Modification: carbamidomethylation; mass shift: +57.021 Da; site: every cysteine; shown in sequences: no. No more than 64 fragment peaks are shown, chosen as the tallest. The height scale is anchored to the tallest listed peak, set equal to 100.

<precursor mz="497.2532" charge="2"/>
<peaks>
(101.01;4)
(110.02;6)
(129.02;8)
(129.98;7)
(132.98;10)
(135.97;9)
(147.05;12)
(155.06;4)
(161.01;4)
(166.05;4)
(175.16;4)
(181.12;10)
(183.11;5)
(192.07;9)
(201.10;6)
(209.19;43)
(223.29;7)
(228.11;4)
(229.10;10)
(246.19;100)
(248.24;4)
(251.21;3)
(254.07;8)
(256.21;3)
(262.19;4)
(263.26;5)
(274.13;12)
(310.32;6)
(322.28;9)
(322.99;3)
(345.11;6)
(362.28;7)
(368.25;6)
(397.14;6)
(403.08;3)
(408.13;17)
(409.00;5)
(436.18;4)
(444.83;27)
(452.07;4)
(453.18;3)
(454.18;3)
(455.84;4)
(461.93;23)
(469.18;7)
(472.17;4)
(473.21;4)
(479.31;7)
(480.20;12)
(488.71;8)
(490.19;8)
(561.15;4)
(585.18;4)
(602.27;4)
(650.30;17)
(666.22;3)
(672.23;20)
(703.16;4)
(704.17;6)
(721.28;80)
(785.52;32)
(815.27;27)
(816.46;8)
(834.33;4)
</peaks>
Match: AHISSTSYK, probability 99%
Calculated monoisotopic mass: 992.4927 Da
Error: -0.9 ppm
Matched intensity: 19%
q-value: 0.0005
From protein: Storkhead-box protein 2 (STOX2, Q9P2F5)
Organism: Homo sapiens
Observed mass: 992.492 Da
Labelled peaks:
m/z 209.19: b2
m/z 785.52: y7
m/z 461.93: y8++
m/z 147.05: y1
m/z 181.12: a2
m/z 322.28: b3
m/z 310.32: y2

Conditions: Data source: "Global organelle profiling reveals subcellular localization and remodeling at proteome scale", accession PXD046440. Organisms in this study: Homo sapiens and Human coronavirus OC43. Sample conditions: strain: HEK293; material: cells. Digestion: trypsin. Data were collected with HCD fragmentation on Orbitrap Fusion Lumos. Fragment m/z values are accurate only to about 0.5.